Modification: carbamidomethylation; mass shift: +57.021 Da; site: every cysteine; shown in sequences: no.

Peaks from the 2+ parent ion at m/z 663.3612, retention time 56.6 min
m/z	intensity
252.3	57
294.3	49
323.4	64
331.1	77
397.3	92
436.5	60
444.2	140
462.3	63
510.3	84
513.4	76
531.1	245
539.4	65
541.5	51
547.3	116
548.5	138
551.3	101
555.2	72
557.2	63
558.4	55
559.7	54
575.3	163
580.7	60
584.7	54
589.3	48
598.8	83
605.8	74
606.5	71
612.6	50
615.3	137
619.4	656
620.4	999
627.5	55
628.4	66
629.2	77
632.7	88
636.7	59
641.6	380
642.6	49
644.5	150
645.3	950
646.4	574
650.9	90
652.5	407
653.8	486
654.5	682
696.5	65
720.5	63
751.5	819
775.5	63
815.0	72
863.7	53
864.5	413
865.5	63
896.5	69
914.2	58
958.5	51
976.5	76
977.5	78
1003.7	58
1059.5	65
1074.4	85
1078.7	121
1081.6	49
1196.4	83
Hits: {"CSTLIVTDLAAR[+6.0201]": "confident, 99%"}
Elemental formula: C49[13C]6H98N16O19S
Monoisotopic mass: 1324.7116 Da
Share of listed intensity explained: 34%
Backbone bonds with an ion: 9 of 11
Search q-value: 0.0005
Protein: ATP-dependent RNA helicase DDX54 (Ddx54, Q8K4L0)
Residues: 388-399
Organism: Mus musculus
Stretches of unproven order: C1-S2, A11-R12
Matched peaks:
* 323.4 = y(3)
* 331.1 = b(3)-H2O
* 436.5 = y(4)
* 444.2 = b(4)-H2O
* 462.3 = b(4)
* 547.3 = a(5)
* 551.3 = y(5)
* 557.2 = b(5)-H2O
* 575.3 = b(5)
* 652.5 = y(6)
* 654.5 = p-H2O^2
* 751.5 = y(7)
* 775.5 = b(7)
* 864.5 = y(8)
* 865.5 = y(8) isotope
* 977.5 = y(9)
* 1003.7 = b(9)
* 1074.4 = b(10)
* 1078.7 = y(10)

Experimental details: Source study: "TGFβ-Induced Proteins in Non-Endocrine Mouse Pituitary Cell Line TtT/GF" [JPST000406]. The origin of the sample is Mus musculus. Sample conditions: strain: TtT/GF; material: cultured cells; silac mix: vehicle (light) and TGFβ (heavy); fraction: fraction 7. Cleaved with trypsin. The instrument used was LTQ Orbitrap. Low-resolution MS/MS; allow 0.5 m/z on fragment masses.